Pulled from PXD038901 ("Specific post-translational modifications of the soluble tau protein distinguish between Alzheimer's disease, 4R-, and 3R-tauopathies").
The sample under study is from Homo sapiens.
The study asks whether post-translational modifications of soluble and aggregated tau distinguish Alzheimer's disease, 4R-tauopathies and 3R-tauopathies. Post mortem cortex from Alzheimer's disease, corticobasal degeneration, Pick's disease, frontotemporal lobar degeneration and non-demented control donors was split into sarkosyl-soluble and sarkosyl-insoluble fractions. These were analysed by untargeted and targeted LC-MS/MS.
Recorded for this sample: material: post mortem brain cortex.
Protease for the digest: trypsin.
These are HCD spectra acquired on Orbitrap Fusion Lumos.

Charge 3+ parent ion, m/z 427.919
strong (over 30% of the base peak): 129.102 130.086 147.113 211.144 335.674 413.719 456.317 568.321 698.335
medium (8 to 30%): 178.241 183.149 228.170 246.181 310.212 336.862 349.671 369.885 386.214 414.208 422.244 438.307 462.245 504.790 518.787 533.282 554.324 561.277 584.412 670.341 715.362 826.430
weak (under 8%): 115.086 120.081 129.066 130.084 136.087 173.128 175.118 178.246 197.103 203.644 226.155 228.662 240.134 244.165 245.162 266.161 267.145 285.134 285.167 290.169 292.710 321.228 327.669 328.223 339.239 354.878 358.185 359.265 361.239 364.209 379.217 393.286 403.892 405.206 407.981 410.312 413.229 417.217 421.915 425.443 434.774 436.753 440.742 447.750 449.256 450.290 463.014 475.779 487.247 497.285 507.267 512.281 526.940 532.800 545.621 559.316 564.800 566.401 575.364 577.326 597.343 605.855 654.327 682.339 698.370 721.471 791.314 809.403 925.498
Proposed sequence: AGREFHKPLVK
Posterior probability: 0.99
Other contenders: none close
Modified residues: none; Monoisotopic mass: 1280.7353 Da; Explained intensity: 70%; Observed mass: 1280.735 Da
Annotated peaks: 147.113 -> y1 | 246.181 -> y2 | 359.265 -> y3 | 456.317 -> y4 | 228.662 -> y4++ | 584.412 -> y5 | 292.710 -> y5++ | 721.471 -> y6 | 361.239 -> y6++ | 434.774 -> y7++ | 605.855 -> y10++ | 129.066 -> b2 | 285.167 -> b3 | 414.208 -> b4 | 561.277 -> b5 | 698.335 -> b6 | 349.671 -> b6++ | 826.430 -> b7 | 413.719 -> b7++ | 462.245 -> b8++ | 518.787 -> b9++ | 568.321 -> b10++ | 129.102 -> y1-H2O | 130.086 -> y1-NH3 | 228.170 -> y2-H2O | 438.307 -> y4-H2O | 597.343 -> y10-NH3++ | 809.403 -> b7-NH3 | 405.206 -> b7-NH3++ | 559.316 -> b10-H2O++ | 386.214 -> a4 | 533.282 -> a5 | 670.341 -> a6 | 421.915 -> prec-H2O+++ | 422.244 -> prec-NH3+++ | 183.149 -> internal PL-CO | 211.144 -> internal PL | 226.155 -> internal KP | 266.161 -> internal HK | 285.134 -> internal FH | 310.212 -> internal PLV | 339.239 -> internal KPL | 413.229 -> internal FHK | 120.081 -> imm(F)